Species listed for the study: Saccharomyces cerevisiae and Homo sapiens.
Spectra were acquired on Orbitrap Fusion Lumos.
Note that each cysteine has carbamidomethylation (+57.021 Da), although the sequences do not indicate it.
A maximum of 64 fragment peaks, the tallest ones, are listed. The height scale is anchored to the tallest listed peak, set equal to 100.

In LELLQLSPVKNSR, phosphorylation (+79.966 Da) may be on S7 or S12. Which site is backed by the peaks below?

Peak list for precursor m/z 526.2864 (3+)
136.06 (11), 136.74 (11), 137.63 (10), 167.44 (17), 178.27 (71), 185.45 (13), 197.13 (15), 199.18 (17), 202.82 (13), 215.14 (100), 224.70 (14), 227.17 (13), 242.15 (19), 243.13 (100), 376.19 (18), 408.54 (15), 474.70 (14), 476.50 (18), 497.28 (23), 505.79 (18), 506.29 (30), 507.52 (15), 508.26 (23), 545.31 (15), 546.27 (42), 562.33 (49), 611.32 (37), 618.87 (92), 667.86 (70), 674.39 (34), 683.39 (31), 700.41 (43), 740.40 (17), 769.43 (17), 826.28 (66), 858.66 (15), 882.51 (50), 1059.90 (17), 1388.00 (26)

Agreement with y3 at 376.19 and y6 at 700.41 is found for S7 but not for S12. The residue carrying it is S7: LELLQLS[+79.9663]PVKNSR.

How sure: 0.99
Ions assigned: {"243.13": "b2", "215.14": "a2", "618.87": "y11-H3PO4^2", "667.86": "y11^2", "882.51": "y8-H3PO4", "562.33": "y10-H3PO4^2", "700.41": "y6", "546.27": "y9-NH3^2", "611.32": "y10^2", "242.15": "int. LQ", "505.79": "y9-H3PO4^2", "376.19": "y3", "769.43": "y7-H3PO4", "199.18": "int. LL-CO", "197.13": "int. PV", "227.17": "int. LL"}